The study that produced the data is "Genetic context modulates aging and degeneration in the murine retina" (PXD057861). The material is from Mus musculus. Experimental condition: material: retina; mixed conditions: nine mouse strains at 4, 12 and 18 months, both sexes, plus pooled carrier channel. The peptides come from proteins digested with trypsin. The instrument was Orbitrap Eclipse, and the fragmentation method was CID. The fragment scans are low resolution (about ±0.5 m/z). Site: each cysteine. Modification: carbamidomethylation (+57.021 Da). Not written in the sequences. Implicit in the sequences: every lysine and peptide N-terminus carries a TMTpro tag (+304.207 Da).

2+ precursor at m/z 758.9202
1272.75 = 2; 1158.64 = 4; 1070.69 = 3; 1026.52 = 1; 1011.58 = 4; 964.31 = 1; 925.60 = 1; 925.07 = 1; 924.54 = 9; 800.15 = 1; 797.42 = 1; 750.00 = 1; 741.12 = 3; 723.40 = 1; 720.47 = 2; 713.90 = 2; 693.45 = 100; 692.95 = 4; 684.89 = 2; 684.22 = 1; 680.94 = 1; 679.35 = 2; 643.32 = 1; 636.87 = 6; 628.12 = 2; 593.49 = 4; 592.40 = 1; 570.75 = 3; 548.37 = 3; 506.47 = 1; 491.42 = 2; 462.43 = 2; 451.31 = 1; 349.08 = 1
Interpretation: SVTQGFSFNIL [strong]
Calculated monoisotopic mass: 1515.8258 Da; Precursor mass error: +0.0 ppm; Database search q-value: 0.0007; From protein: Septin-8 (Septin8, Q8CHH9); Protein positions: 38-48; Species: Mus musculus; Peptide ends: one end was not made by the enzyme
Assigned peaks:
1272.75 = 2 b9; 1158.64 = 4 b8; 1070.69 = 3 none; 1026.52 = 1 none; 1011.58 = 4 b7; 964.31 = 1 none; 925.60 = 1 none; 925.07 = 1 none; 924.54 = 9 b6; 800.15 = 1 none; 797.42 = 1 none; 750.00 = 1 none; 741.12 = 3 none; 723.40 = 1 none; 720.47 = 2 none; 713.90 = 2 none; 693.45 = 100 none; 692.95 = 4 none; 684.89 = 2 none; 684.22 = 1 none; 680.94 = 1 none; 679.35 = 2 none; 643.32 = 1 none; 636.87 = 6 none; 628.12 = 2 none; 593.49 = 4 y5; 592.40 = 1 none; 570.75 = 3 none; 548.37 = 3 none; 506.47 = 1 none; 491.42 = 2 b2; 462.43 = 2 none; 451.31 = 1 none; 349.08 = 1 none